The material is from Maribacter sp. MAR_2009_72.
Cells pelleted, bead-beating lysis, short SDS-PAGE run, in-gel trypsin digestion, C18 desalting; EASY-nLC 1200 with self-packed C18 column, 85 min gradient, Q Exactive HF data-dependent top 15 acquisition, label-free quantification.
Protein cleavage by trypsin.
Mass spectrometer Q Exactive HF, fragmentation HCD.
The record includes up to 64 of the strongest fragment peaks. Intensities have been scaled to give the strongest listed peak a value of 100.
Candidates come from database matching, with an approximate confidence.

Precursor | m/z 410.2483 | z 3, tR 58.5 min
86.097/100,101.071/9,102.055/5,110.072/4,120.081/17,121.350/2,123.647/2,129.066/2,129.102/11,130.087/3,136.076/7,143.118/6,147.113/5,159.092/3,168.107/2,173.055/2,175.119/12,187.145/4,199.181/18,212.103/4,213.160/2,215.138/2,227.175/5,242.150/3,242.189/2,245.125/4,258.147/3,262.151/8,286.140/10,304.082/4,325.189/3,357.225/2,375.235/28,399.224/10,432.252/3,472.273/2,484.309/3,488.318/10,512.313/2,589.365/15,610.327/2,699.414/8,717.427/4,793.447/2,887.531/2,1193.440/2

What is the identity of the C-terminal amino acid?
That is arginine (R).

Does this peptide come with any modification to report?
No reportable modification.

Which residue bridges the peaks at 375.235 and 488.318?
Observed difference: 113.083. Matching residue: leucine or isoleucine (L/I). Residue mass: 113.084.

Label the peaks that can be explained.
{"175.119": "y1", "262.151": "y2", "375.235": "y3", "488.318": "y4", "589.365": "y5", "717.427": "y6", "887.531": "y8", "227.175": "b2", "399.224": "b4", "512.313": "b5", "245.125": "y2-NH3", "357.225": "y3-H2O", "699.414": "y6-H2O", "199.181": "a2", "173.055": "internal DG", "187.145": "internal TI-CO", "215.138": "internal TI", "242.150": "internal LQ", "286.140": "internal IDG", "86.097": "L/I immonium", "101.071": "Q immonium"}

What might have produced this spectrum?
IIDGLQTIISR (0.99)

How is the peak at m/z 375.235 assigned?
The ion at m/z 375.235 is y3, corresponding to the last 3 residues (ISR), charge 1+.

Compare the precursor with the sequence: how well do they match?
m/z (calc) = 410.2468; error = +3.6 ppm.